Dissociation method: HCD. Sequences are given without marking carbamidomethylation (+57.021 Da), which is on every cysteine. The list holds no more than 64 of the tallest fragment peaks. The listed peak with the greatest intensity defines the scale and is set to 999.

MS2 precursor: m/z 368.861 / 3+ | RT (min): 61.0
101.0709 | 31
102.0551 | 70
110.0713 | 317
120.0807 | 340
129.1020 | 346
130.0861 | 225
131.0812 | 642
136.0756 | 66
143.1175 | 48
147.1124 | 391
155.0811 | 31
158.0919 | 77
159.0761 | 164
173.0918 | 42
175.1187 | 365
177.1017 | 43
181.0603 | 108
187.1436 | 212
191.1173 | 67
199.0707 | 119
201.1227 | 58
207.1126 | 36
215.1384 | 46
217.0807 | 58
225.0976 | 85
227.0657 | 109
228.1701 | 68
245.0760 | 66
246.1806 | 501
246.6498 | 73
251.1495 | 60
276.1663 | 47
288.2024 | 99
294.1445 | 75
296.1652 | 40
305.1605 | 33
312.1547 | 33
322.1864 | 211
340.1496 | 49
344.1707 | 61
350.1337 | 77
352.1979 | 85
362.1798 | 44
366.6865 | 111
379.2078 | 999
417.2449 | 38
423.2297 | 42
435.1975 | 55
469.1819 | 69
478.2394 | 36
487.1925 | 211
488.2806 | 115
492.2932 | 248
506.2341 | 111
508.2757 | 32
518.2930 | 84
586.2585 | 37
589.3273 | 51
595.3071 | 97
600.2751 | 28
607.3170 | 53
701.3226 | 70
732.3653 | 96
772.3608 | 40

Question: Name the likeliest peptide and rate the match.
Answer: SATLHSFDVK
Reliability: 99%

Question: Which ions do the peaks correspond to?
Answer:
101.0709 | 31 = ?
102.0551 | 70 = ?
110.0713 | 317 = immonium H
120.0807 | 340 = immonium F
129.1020 | 346 = y1-H2O
130.0861 | 225 = y1-NH3
131.0812 | 642 = a2
136.0756 | 66 = ?
143.1175 | 48 = ?
147.1124 | 391 = y1
155.0811 | 31 = ?
158.0919 | 77 = ?
159.0761 | 164 = b2
173.0918 | 42 = ?
175.1187 | 365 = ?
177.1017 | 43 = ?
181.0603 | 108 = ?
187.1436 | 212 = ?
191.1173 | 67 = ?
199.0707 | 119 = ?
201.1227 | 58 = ?
207.1126 | 36 = ?
215.1384 | 46 = ?
217.0807 | 58 = ?
225.0976 | 85 = ?
227.0657 | 109 = ?
228.1701 | 68 = y2-H2O
245.0760 | 66 = ?
246.1806 | 501 = y2
246.6498 | 73 = ?
251.1495 | 60 = ?
276.1663 | 47 = ?
288.2024 | 99 = ?
294.1445 | 75 = ?
296.1652 | 40 = ?
305.1605 | 33 = ?
312.1547 | 33 = ?
322.1864 | 211 = ?
340.1496 | 49 = ?
344.1707 | 61 = ?
350.1337 | 77 = internal SFD
352.1979 | 85 = internal TLH
362.1798 | 44 = ?
366.6865 | 111 = y6^2
379.2078 | 999 = ?
417.2449 | 38 = ?
423.2297 | 42 = y7^2
435.1975 | 55 = ?
469.1819 | 69 = ?
478.2394 | 36 = ?
487.1925 | 211 = internal HSFD
488.2806 | 115 = ?
492.2932 | 248 = ?
506.2341 | 111 = ?
508.2757 | 32 = y4
518.2930 | 84 = ?
586.2585 | 37 = ?
589.3273 | 51 = ?
595.3071 | 97 = y5
600.2751 | 28 = ?
607.3170 | 53 = ?
701.3226 | 70 = ?
732.3653 | 96 = y6
772.3608 | 40 = ?

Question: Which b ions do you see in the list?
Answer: b2.

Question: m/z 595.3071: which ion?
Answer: What appears at m/z 595.3071 is y5, namely the last 5 residues (SFDVK), charge 1+.